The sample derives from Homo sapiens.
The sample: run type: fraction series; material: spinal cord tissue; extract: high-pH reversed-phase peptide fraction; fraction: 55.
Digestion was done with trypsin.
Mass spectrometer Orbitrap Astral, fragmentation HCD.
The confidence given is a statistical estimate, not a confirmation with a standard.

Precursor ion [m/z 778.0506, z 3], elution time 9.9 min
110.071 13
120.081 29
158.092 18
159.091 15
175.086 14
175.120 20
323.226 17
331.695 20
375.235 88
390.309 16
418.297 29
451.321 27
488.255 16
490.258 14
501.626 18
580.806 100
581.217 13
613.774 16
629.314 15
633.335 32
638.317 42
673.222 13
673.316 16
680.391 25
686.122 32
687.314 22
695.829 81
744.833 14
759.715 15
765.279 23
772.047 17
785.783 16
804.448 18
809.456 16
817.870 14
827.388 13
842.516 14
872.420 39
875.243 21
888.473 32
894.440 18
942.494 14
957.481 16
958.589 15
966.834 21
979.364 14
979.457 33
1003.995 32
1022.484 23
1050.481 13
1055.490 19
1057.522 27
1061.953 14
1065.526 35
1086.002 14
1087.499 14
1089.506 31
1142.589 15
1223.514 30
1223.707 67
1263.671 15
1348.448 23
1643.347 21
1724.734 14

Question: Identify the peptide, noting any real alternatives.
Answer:
1) [TMTpro]-IFDFDDDGTLNREDLSR [near certain]

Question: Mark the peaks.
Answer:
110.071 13 unknown
120.081 29 immonium F
158.092 18 y1-17
159.091 15 unknown
175.086 14 unknown
175.120 20 y1
323.226 17 unknown
331.695 20 unknown
375.235 88 y3
390.309 16 a1
418.297 29 b1
451.321 27 unknown
488.255 16 unknown
490.258 14 y4
501.626 18 unknown
580.806 100 y10^2
581.217 13 unknown
613.774 16 unknown
629.314 15 y11-18^2
633.335 32 unknown
638.317 42 y11^2
673.222 13 unknown
673.316 16 unknown
680.391 25 b3
686.122 32 unknown
687.314 22 y12-17^2
695.829 81 y12^2
744.833 14 y13-17^2
759.715 15 unknown
765.279 23 unknown
772.047 17 p-18^3
785.783 16 unknown
804.448 18 unknown
809.456 16 b4-18
817.870 14 y14-18^2
827.388 13 unknown
842.516 14 unknown
872.420 39 y7-17
875.243 21 unknown
888.473 32 unknown
894.440 18 unknown
942.494 14 b5
957.481 16 unknown
958.589 15 unknown
966.834 21 unknown
979.364 14 unknown
979.457 33 b14^2
1003.995 32 unknown
1022.484 23 unknown
1050.481 13 unknown
1055.490 19 unknown
1057.522 27 b6
1061.953 14 unknown
1065.526 35 unknown
1086.002 14 unknown
1087.499 14 unknown
1089.506 31 unknown
1142.589 15 y10-18
1223.514 30 unknown
1223.707 67 unknown
1263.671 15 unknown
1348.448 23 unknown
1643.347 21 unknown
1724.734 14 unknown

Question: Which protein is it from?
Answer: Calcium and integrin-binding protein 1 (CIB1, Q99828), residues 114 to 130.

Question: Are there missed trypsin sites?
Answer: 1 in total, after R12.

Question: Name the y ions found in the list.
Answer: y1, y3, y4, y10, y11 and y12.